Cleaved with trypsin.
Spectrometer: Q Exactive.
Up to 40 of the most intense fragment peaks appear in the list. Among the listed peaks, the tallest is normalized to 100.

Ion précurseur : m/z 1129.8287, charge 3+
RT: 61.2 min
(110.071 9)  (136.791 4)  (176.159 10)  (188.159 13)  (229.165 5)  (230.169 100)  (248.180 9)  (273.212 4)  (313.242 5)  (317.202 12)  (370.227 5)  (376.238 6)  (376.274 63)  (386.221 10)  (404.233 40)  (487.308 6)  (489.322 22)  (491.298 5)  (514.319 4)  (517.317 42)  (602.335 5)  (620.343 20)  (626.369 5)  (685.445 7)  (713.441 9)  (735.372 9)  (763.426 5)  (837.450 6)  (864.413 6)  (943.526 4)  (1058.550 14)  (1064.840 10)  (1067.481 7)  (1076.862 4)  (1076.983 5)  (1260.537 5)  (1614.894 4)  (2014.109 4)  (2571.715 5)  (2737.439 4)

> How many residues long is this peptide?
22 residues.

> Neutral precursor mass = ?
3386.464 Da, i.e. (m/z − 1.00728) × 3.

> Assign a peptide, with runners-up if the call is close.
{"[TMT6plex]-SSLPVTEDEK[TMT6plex]EEES[Phospho]S[Phospho]EEEDEDK[TMT6plex]": 0.99}

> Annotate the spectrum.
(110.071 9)[n/a]  (136.791 4)[n/a]  (176.159 10)[n/a]  (188.159 13)[n/a]  (229.165 5)[n/a]  (230.169 100)[cleaved tag]  (248.180 9)[n/a]  (273.212 4)[n/a]  (313.242 5)[n/a]  (317.202 12)[b1]  (370.227 5)[n/a]  (376.238 6)[a2]  (376.274 63)[y1]  (386.221 10)[b2-18]  (404.233 40)[b2]  (487.308 6)[int. EK[TMT6plex]]  (489.322 22)[a3]  (491.298 5)[y2]  (514.319 4)[n/a]  (517.317 42)[b3]  (602.335 5)[y3-18]  (620.343 20)[y3]  (626.369 5)[n/a]  (685.445 7)[a5]  (713.441 9)[b5]  (735.372 9)[y4]  (763.426 5)[n/a]  (837.450 6)[b11^2]  (864.413 6)[y5]  (943.526 4)[b7]  (1058.550 14)[b8]  (1064.840 10)[n/a]  (1067.481 7)[n/a]  (1076.862 4)[n/a]  (1076.983 5)[n/a]  (1260.537 5)[n/a]  (1614.894 4)[n/a]  (2014.109 4)[n/a]  (2571.715 5)[n/a]  (2737.439 4)[n/a]

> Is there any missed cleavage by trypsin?
Yes; the enzyme missed 1, after K10.

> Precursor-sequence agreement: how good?
The computed m/z is 1129.8297; the error is therefore -0.8 ppm.

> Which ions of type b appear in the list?
b1, b2, b3, b5, b7, b8 and b11.